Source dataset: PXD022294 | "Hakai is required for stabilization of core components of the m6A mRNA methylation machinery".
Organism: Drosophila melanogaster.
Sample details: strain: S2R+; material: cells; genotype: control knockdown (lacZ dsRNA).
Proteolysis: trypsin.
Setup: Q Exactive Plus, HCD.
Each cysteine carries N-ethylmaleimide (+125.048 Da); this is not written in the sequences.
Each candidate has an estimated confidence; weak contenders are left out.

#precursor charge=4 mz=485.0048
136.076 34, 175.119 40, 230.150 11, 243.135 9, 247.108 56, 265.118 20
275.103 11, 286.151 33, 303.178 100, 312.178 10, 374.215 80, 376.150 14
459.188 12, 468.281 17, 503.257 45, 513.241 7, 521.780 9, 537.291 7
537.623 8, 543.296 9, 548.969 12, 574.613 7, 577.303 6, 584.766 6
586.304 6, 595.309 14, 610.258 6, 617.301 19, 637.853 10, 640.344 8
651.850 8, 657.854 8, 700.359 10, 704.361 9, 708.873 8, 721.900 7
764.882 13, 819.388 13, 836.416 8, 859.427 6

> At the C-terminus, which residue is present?
R (arginine).

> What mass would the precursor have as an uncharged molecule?
1935.990 Da, from (m/z − 1.00728) × 4.

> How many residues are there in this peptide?
16 residues in total.

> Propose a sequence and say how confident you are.
EYTTKVDKLELNEAQR
ID confidence: secure
Lower-ranked matches: none

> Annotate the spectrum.
136.076,Imm-Y
175.119,y1
230.150,TK internal
243.135,LE internal
265.118,a2
275.103,b2-H2O
286.151,y2-NH3
303.178,y2
374.215,y3
376.150,b3-H2O
503.257,y4
548.969,y14^3+
595.309,b10-H2O^2+
617.301,y5
651.850,b11-H2O^2+
657.854,y11^2+
704.361,b6-H2O
708.873,b12-H2O^2+
721.900,y12^2+
819.388,b7-H2O
859.427,y7

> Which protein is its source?
Clathrin heavy chain (Chc, P29742), residues 1606 to 1621.

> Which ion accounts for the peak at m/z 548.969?
It is y14^3+ at m/z 548.969: the last 14 residues (TTKVDKLELNEAQR), charge 3+.

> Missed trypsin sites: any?
n = 2; after K5 and K8.